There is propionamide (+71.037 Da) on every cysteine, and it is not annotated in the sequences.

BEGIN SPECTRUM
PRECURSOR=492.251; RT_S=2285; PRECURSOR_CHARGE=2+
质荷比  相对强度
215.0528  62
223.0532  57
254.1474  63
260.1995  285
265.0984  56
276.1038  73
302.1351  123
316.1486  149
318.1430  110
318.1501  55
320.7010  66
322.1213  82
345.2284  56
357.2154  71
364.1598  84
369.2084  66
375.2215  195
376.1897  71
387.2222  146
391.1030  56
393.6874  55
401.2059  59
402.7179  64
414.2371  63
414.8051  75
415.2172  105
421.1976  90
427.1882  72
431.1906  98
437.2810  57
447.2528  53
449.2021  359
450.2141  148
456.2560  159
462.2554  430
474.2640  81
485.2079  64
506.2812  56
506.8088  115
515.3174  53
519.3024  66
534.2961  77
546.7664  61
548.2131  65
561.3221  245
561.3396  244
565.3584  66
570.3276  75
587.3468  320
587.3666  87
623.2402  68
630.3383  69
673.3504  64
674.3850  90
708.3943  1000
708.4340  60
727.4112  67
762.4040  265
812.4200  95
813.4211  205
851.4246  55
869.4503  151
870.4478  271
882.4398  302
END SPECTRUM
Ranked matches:
  TCFVSDLK | 0.99
PTMs: only the fixed ones | Chemical formula: C43H70N10O14S | Theoretical neutral mass: 982.4794 Da | Explained intensity: 40% | Backbone bonds with an ion: 6 of 7 | Protein match: Actin-related protein 10 (ACTR10, Q9NZ32) | Position in protein: 214-221 | Species: Homo sapiens | Precursor neutral mass: 982.487 Da
Ion assignments: 260.1995 -> y2 | 276.1038 -> b2 | 302.1351 -> int. VSD | 316.1486 -> int. SDL | 357.2154 -> y3-H2O | 375.2215 -> y3 | 415.2172 -> int. VSDL | 449.2021 -> int. FVSD | 462.2554 -> y4 | 561.3221 -> y5 | 708.3943 -> y6 | 882.4398 -> y7

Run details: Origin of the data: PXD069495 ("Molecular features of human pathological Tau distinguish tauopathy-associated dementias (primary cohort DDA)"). The sample derives from Homo sapiens. Sample conditions: material: cerebral cortex; clinical group: chronic traumatic encephalopathy; extract: sarkosyl-insoluble fraction. For digestion, trypsin was used. Mass spectrometer used: timsTOF Pro.